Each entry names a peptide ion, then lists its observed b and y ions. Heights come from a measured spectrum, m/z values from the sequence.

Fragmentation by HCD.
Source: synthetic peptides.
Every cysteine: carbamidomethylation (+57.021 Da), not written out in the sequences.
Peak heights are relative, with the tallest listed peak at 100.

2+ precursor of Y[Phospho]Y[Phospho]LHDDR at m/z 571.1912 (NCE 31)
(175.119, 59) (y1) | (271.620, 14) (y4^2+) | (290.146, 98) (y2)
(328.162, 13) (y5^2+) | (405.173, 68) (y3) | (449.676, 46) (y6^2+)
(487.067, 76) (b2) | (542.232, 100) (y4) | (600.151, 9) (b3)
(655.316, 79) (y5) | (737.210, 20) (b4) | (852.237, 40) (b5)
(898.345, 8) (y6) | (967.263, 16) (b6)

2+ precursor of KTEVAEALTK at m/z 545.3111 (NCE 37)
(147.113, 59) (y1) | (230.150, 41) (b2) | (248.160, 100) (y2)
(359.193, 8) (b3) | (361.245, 38) (y3) | (432.282, 59) (y4)
(458.261, 11) (b4) | (529.298, 8) (b5) | (561.324, 27) (y5)
(632.361, 62) (y6) | (658.341, 19) (b6) | (729.378, 35) (b7)
(731.430, 41) (y7) | (842.462, 30) (b8) | (860.472, 57) (y8)
(943.509, 16) (b9) | (961.520, 76) (y9)

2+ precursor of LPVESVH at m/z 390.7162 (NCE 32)
(156.077, 100) (y1) | (211.144, 8) (b2) | (255.145, 14) (y2)
(334.174, 81) (y6^2+) | (342.177, 19) (y3) | (471.220, 51) (y4)
(570.288, 56) (y5) | (667.341, 17) (y6)

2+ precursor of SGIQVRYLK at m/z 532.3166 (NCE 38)
(145.061, 10) (b2) | (147.113, 35) (y1) | (258.145, 12) (b3)
(260.197, 10) (y2) | (321.190, 4) (b6^2+) | (386.203, 5) (b4)
(403.748, 8) (y6^2+) | (423.260, 5) (y3) | (460.290, 6) (y7^2+)
(485.272, 3) (b5) | (488.801, 4) (y8^2+) | (579.361, 24) (y4)
(641.373, 25) (b6) | (678.430, 54) (y5) | (804.436, 19) (b7)
(806.488, 100) (y6) | (917.520, 8) (b8) | (919.572, 8) (y7)
(976.594, 6) (y8)

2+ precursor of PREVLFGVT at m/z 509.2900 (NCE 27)
(120.066, 23) (y1) | (219.134, 5) (y2) | (276.155, 1) (y3)
(371.716, 2) (b6^2+) | (400.227, 16) (b7^2+) | (423.224, 2) (y4)
(449.761, 3) (b8^2+) | (482.272, 3) (b4) | (595.356, 12) (b5)
(742.425, 17) (b6) | (799.446, 100) (b7) | (898.515, 37) (b8)

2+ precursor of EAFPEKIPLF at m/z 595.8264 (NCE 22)
(166.086, 21) (y1) | (201.087, 28) (b2) | (279.170, 3) (y2)
(348.155, 29) (b3) | (376.223, 32) (y3) | (422.252, 73) (y7^2+)
(456.745, 8) (b8^2+) | (489.307, 2) (y4) | (495.787, 50) (y8^2+)
(513.287, 5) (b9^2+) | (617.402, 3) (y5) | (702.346, 1) (b6)
(746.445, 5) (y6) | (815.430, 22) (b7) | (843.497, 100) (y7)
(912.483, 1) (b8) | (990.566, 6) (y8) | (1025.567, 11) (b9)

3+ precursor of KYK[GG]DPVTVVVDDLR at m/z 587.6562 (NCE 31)
(175.119, 6) (y1) | (288.203, 52) (y2) | (309.166, 2) (y5^2+)
(325.169, 2) (b4^2+) | (358.701, 4) (y6^2+) | (373.695, 19) (b5^2+)
(403.230, 12) (y3) | (423.229, 10) (b6^2+) | (458.759, 3) (y8^2+)
(473.753, 25) (b7^2+) | (518.257, 37) (y4) | (523.287, 22) (b8^2+)
(534.303, 3) (b3) | (572.822, 6) (b9^2+) | (617.325, 97) (y5)
(649.330, 23) (b4) | (716.394, 100) (y6) | (746.383, 15) (b5)
(815.462, 35) (y7) | (845.452, 27) (b6) | (916.510, 52) (y8)
(946.499, 19) (b7) | (1015.578, 2) (y9) | (1045.568, 16) (b8)

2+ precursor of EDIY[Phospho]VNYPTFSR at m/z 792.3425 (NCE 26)
(175.119, 16) (y1) | (245.077, 7) (b2) | (262.151, 5) (y2)
(358.161, 7) (b3) | (409.219, 4) (y3) | (601.191, 6) (b4)
(607.320, 100) (y5) | (670.308, 14) (y10^2+) | (727.821, 4) (y11^2+)
(770.383, 46) (y6) | (884.426, 55) (y7) | (977.365, 7) (b7)
(983.495, 32) (y8) | (1226.524, 34) (y9)